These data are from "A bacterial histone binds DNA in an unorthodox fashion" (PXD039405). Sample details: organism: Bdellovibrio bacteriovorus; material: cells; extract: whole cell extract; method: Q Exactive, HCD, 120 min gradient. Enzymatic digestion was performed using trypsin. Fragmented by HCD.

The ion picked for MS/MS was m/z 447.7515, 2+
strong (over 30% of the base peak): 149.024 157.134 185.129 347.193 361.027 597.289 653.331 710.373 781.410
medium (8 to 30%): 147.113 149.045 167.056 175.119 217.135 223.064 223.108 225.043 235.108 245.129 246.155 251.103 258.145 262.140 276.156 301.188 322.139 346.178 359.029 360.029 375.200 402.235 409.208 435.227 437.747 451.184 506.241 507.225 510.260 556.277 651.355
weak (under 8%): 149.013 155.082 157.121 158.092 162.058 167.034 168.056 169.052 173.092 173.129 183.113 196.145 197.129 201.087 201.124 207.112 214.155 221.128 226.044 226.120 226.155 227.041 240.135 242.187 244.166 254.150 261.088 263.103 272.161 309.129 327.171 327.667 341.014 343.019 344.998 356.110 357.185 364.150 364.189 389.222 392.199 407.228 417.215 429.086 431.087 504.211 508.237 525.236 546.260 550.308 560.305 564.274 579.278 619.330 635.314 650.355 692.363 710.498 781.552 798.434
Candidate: LALSYAEK, probability 99%
PTMs: none; Elemental formula: C41H67N9O13; Mass error: +2.9 ppm; Share of listed intensity explained: 41%; Bonds covered: 7 of 7; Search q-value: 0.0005; Species: Bdellovibrio bacteriovorus; Precursor neutral mass: 893.488 Da; Stretches of unproven order: none
Assigned peaks: y1 = 147.113; y2 = 276.156; y3 = 347.193; y4 = 510.260; y5 = 597.289; y6 = 710.373; y7 = 781.410; b2 = 185.129; y2-H2O = 258.145; y5-H2O = 579.278; y6-H2O = 692.363; a2 = 157.134; ALS-H2O internal = 254.150; ALS internal = 272.161; SYA internal = 322.139; LSY-H2O internal = 346.178; YAE internal = 364.150; LSY internal = 364.189; ALSY internal = 435.227; SYAE internal = 451.184